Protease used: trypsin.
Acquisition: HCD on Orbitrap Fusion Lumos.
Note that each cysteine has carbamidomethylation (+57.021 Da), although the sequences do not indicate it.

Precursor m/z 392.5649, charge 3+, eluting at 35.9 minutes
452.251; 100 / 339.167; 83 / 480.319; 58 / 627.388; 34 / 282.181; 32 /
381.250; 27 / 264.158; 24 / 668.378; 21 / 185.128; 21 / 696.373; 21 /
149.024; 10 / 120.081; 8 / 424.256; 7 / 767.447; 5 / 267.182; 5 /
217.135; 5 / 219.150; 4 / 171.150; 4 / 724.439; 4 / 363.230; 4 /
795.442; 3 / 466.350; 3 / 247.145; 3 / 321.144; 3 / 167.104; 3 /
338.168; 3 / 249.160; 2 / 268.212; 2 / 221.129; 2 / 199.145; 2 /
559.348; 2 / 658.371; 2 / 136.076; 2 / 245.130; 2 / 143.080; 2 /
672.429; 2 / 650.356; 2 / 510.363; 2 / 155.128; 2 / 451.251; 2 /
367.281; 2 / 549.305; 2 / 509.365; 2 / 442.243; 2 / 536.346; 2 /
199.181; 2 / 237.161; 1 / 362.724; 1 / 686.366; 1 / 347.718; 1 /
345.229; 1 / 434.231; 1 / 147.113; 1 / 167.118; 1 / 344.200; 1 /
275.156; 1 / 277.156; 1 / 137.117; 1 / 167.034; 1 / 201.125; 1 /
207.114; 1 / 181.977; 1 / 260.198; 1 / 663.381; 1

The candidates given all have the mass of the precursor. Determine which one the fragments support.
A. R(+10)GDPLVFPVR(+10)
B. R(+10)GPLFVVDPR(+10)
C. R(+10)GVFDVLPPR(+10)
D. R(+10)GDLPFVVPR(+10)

D fits best. Looking at matched b and y ions, we get 7 for A, 2 for B, 2 for C and 13 for D.

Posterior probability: 99%
Interpreted peaks: b4 = 452.251, b3 = 339.167, y4 = 480.319, y5 = 627.388, y2 = 282.181, y3 = 381.250, a6 = 668.378, y1 = 185.128, b6 = 696.373, imm. F = 120.081, a4 = 424.256, a7 = 767.447, int. PF-CO = 217.135, int. FV-CO = 219.150, int. VV-CO = 171.150, y6 = 724.439, b7 = 795.442, int. FV = 247.145, int. VV = 199.145, int. PF = 245.130, b5 = 549.305, y6^2+ = 362.724, y1-H2O = 167.118, int. PFV = 344.200, b5^2+ = 275.156, b2-NH3 = 207.114